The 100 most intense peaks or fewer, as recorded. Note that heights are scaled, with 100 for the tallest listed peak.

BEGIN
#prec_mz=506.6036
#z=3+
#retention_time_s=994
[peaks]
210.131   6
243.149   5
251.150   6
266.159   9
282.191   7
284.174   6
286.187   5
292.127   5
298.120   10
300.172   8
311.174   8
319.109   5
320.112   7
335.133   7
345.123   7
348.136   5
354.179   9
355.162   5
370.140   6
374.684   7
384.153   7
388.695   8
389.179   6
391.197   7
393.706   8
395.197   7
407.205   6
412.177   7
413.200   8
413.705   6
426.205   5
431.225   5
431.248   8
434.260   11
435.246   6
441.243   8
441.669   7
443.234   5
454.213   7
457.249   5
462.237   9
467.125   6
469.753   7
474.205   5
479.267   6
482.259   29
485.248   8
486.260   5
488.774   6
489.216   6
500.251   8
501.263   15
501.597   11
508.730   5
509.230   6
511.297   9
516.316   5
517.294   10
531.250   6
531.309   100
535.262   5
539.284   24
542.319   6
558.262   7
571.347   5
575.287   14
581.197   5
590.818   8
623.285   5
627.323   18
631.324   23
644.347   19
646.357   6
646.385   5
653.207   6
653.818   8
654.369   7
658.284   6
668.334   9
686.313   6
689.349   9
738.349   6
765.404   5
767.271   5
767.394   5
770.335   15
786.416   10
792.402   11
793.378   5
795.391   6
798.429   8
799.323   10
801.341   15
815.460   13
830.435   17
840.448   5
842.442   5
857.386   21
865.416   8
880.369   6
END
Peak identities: 266.159 y4++ | 286.187 y2-NH3+ | 319.109 M(+15.99)GN internal | 354.179 b3-H2O+ | 355.162 b3-NH3+ | 426.205 b4-NH3+ | 434.260 y3+ | 443.234 b4+ | 485.248 b9-H2O++ | 531.309 y4+ | 539.284 b5-NH3+ | 631.324 y11++ | 686.313 b6-NH3+ | 798.429 y7-NH3+ | 815.460 y7+ | 857.386 b8-NH3+
Peptide call: QKDAIM(+15.99)GNIPMKR (confidence 90%)
Modifications: oxidation on M6
Formula: C63H112N20O19S2
Intensity explained: 28%
Bond coverage: 5 of 12
Protein: 3-oxoacyl-[acyl-carrier-protein] reductase (fabG, Q57EQ9)
Protein positions: 197-209
Precursor neutral mass: 1516.789 Da
Residues the ladder does not order: Q1-K2, D3-A4, I5-M6, G7-I9, M11-R13

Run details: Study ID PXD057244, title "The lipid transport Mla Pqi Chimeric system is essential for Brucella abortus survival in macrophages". Organism of origin: Brucella abortus. Recorded for this sample: material: cell lysate; extract: Strep-tag affinity pull-down of MpcA (MagStrep XT beads). Protease: trypsin. Acquisition was done on timsTOF Pro.